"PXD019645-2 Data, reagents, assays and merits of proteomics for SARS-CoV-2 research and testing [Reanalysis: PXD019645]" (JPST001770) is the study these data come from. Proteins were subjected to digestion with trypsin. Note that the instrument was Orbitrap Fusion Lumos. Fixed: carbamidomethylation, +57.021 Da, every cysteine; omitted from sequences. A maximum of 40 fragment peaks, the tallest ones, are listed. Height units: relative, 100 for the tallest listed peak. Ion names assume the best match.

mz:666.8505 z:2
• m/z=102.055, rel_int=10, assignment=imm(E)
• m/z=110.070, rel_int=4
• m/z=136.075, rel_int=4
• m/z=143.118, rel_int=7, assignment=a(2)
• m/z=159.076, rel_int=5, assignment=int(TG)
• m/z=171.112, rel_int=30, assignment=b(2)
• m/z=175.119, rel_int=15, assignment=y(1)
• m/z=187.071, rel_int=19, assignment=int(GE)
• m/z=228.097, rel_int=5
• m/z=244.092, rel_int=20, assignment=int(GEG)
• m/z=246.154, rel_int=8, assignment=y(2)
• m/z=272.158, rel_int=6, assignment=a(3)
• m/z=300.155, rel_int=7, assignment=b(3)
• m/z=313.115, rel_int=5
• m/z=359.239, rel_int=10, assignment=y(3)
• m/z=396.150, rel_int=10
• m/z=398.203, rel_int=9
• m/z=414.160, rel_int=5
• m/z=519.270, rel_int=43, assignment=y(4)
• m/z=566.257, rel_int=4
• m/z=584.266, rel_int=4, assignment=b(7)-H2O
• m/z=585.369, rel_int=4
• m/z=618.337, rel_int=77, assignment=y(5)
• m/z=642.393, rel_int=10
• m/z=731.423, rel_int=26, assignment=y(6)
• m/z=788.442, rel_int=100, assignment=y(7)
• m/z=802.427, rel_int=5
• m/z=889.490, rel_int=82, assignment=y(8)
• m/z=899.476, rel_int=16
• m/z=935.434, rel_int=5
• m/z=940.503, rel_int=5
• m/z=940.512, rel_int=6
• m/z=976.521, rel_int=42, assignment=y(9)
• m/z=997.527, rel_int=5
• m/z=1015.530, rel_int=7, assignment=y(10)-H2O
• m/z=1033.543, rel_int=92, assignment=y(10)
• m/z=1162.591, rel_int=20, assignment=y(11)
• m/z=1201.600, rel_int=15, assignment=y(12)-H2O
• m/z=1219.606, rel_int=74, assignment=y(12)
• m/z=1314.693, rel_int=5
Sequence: IGEGSTGIVCLAR [99%]
Mods: only the fixed ones | Cleavages seen: 12 of 12 | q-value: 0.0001 | Residues the ladder does not order: none